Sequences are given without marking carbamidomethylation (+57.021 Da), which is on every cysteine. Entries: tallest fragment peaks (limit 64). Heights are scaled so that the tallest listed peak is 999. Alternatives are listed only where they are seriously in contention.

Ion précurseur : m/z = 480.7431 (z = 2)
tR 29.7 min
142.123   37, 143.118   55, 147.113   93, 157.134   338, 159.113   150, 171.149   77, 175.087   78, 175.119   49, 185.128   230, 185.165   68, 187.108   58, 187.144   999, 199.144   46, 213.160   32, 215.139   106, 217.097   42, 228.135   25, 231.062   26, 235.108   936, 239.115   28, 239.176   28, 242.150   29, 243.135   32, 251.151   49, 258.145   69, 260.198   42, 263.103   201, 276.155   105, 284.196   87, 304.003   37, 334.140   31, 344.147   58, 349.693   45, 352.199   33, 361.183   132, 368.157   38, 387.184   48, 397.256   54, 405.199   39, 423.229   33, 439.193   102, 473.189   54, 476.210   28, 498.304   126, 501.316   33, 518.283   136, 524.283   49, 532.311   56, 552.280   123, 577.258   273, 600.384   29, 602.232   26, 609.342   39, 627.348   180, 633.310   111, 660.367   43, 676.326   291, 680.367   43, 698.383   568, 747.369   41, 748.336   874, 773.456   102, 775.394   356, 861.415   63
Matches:
- DFAETHIK: very high, 99%
Mods: none
Elemental formula: C43H65N11O14
Mass error: +0.4 ppm
Explained intensity: 30%
Bond coverage: 7 of 7
Source protein: Leucine-rich PPR motif-containing protein, mitochondrial (LRPPRC, A0AAA9SR44)
Position in protein: 1101-1108
Protein's organism: Bos taurus
Marked peaks: y1 (147.11) | y2 (260.20) | y3 (397.26) | y4 (498.30) | y5 (627.35) | y6 (698.38) | y6^2+ (349.69) | y7^2+ (423.23) | b2 (263.10) | b3 (334.14) | y6-H2O (680.37) | a2 (235.11) | int(THI) (352.20) | int(ETH) (368.16) | int(AETH) (439.19)
Likely also present: AIVVTDGER/2 at m/z 480.26, with y1 (175.12) | b2 (185.13) | b3 (284.20) | y3 (361.18) | y4 (476.21) | y5 (577.26) | y6 (676.33) | y7 (775.39)

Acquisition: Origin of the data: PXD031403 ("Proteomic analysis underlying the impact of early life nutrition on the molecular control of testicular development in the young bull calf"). The sample analysed here came from Bos taurus. Holstein bull calves were fed a high or moderate plane of nutrition for the first 12 weeks of life. Testes parenchyma proteomes were compared to see how early life nutrition affects testicular development. Conditions of this sample: material: testes parenchyma. Digestion was done with trypsin. Instrument used: Q Exactive. Fragmentation used: HCD.